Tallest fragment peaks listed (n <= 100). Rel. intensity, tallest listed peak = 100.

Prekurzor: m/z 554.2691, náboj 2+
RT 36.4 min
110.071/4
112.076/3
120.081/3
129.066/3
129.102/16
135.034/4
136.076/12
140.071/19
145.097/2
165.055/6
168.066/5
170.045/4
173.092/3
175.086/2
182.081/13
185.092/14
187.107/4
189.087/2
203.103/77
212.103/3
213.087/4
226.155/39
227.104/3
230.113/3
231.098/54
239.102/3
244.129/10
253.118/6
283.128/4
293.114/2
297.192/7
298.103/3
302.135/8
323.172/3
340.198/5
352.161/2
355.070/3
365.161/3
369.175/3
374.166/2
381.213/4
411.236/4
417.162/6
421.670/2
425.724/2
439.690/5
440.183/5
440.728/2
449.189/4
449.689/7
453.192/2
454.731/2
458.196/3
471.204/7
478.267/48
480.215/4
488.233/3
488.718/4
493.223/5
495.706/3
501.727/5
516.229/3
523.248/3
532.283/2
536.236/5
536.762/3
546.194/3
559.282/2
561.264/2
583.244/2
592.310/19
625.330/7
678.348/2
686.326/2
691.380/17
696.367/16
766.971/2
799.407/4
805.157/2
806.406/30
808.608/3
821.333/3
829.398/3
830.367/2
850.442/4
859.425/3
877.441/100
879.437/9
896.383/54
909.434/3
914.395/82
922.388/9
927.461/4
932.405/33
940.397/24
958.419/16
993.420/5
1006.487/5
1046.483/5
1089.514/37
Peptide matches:
1) TEADVNPKAY [very strong]
Modifications: none; Formula: C48H74N12O18; Mass error: -0.7 ppm; Intensity explained: 46%; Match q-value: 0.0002; Source protein: NHP2-like protein 1 (SNU13, P55769); Organism: Homo sapiens
Marked peaks: 136.076 is imm(Y); 182.081 is y1; 203.103 is a2; 212.103 is int NP; 213.087 is b2-H2O; 226.155 is int PK; 231.098 is b2; 253.118 is y2; 297.192 is int PKA; 302.135 is b3; 340.198 is int NPK; 381.213 is y3; 411.236 is int NPKA; 417.162 is b4; 454.731 is b9-H2O^2+; 478.267 is y4; 488.233 is a5; 516.229 is b5; 592.310 is y5; 691.380 is y6; 806.406 is y7; 859.425 is y8-H2O; 877.441 is y8; 909.434 is b9-NH3; 1006.487 is y9

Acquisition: Species of origin: Homo sapiens. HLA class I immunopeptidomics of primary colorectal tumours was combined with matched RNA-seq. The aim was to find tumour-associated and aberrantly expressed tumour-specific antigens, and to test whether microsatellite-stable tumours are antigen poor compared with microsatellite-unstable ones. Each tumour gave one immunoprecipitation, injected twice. Proteolytic digestion was not part of the sample preparation. Mass spectrometer used: Orbitrap Ascend.